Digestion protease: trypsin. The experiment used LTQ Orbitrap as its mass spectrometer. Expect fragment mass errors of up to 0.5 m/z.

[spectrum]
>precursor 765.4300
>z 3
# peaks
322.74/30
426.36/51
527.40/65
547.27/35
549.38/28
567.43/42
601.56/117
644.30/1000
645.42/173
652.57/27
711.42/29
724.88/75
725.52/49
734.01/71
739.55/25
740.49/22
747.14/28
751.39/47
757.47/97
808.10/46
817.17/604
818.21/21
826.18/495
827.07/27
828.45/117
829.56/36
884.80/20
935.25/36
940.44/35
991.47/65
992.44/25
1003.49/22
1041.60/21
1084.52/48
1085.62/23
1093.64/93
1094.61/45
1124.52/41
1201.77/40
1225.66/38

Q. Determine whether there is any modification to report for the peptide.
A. No, none.

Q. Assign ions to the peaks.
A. 547.27 [y(4)+] | 644.30 [y(5)+ +P] | 322.74 [y(5)++] | 757.47 [y(6)+ +I] | 828.45 [y(7)+ +A] | 991.47 [y(8)+ +Y] | 1201.77 [y(10)+ +PL] | 601.56 [y(10)++] | 935.25 [y(17)++] | 426.36 [b(4)+] | 527.40 [b(5)+ +T] | 725.52 [b(7)+ +PT] | 1093.64 [b(11)+] | 652.57 [b(13)++ +PL] | 734.01 [b(14)++ +Y] | 826.18 [b(16)++ +AI] | 817.17 [b(16)-H2O++] | 645.42 [y(5)+ M+1] | 829.56 [y(7)+ M+1] | 992.44 [y(8)+ M+1] | 1094.61 [b(11)+ M+1]

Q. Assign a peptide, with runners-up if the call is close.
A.
1) KLLATPTPLGTPLYAIPEENR 99%

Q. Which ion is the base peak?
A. The ion y(5)+ accounts for m/z 644.30: the last 5 residues (PEENR), charge 1+.

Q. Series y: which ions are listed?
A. y4, y5, y6, y7, y8, y10 and y17.

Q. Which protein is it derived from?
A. TOG domain-containing protein (OsJ_05362, A3A338), residues 408 to 428.